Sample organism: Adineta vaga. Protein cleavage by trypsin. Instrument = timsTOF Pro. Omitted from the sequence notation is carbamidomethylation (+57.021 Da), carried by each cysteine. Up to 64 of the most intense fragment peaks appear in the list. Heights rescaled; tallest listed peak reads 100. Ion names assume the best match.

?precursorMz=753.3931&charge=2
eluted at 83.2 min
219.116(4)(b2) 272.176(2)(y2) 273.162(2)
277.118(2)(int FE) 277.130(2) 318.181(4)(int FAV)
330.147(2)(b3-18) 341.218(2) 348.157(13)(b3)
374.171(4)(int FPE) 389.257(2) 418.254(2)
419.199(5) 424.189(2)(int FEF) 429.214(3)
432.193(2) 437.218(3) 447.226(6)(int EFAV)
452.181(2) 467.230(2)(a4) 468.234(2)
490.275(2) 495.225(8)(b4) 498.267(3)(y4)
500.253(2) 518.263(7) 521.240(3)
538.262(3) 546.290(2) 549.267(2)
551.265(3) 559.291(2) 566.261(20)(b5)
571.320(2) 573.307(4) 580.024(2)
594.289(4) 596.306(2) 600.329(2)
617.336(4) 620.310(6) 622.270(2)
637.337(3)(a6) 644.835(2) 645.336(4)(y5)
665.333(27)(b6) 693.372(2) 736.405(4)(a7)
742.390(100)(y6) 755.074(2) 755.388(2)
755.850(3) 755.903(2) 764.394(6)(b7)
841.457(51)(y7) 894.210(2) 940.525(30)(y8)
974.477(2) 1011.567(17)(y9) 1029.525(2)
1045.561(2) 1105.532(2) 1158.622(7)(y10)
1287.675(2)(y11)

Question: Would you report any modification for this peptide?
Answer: No, there is none to report.

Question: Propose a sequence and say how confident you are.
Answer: AFEFAVVPFPEPR, probability 0.99

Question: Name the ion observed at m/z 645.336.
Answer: The peak at m/z 645.336 is the ion y5, which here means the last 5 residues (FPEPR), charge 1+.

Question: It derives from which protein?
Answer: MSP domain-containing protein (XAT740_LOCUS25330, A0A814YSJ5, Adineta ricciae), residues 2568 to 2580.